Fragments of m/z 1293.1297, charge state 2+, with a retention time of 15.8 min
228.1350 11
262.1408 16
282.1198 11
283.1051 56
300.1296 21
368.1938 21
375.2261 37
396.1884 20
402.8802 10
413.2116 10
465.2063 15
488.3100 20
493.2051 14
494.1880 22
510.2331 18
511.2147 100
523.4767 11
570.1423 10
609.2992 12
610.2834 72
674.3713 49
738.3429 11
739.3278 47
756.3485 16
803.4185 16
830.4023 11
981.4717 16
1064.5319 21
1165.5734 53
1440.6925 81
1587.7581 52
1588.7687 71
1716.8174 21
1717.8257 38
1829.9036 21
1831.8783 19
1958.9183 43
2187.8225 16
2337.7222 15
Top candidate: QGNLDVELEFFQTNFEGEIIDK
P(correct): 99%
Competing matches: n/a
Modified residues: none
Calculated mass: 2584.2333 Da
Backbone bonds with an ion: 14 of 21
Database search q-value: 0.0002
Protein match: 3-dehydroquinate dehydratase (aroQ, Q48255)
Protein positions: 40-61
Protein's organism: Helicobacter pylori
Assignments: 228.1350 is internal-NL, 262.1408 is y2, 282.1198 is b3-18, 283.1051 is b3-17, 300.1296 is b3, 375.2261 is y3, 396.1884 is b4-17, 413.2116 is b4, 488.3100 is y4, 510.2331 is b5-18, 511.2147 is b5-17, 609.2992 is b6-18, 610.2834 is b6-17, 674.3713 is y6, 738.3429 is b7-18, 739.3278 is b7-17, 756.3485 is b7, 803.4185 is y7, 981.4717 is b9-17, 1064.5319 is y9, 1165.5734 is y10, 1440.6925 is y12, 1587.7581 is y13, 1588.7687 is y13 isotope, 1716.8174 is y14, 1717.8257 is y14 isotope, 1829.9036 is y15, 1958.9183 is y16

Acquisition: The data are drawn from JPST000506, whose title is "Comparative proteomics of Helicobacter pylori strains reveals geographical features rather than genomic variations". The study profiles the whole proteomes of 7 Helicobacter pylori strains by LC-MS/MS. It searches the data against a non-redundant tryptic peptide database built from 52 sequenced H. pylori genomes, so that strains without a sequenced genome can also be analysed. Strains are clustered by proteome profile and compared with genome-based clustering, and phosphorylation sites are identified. Recorded for this sample: organism: Helicobacter pylori. Proteins were digested with trypsin.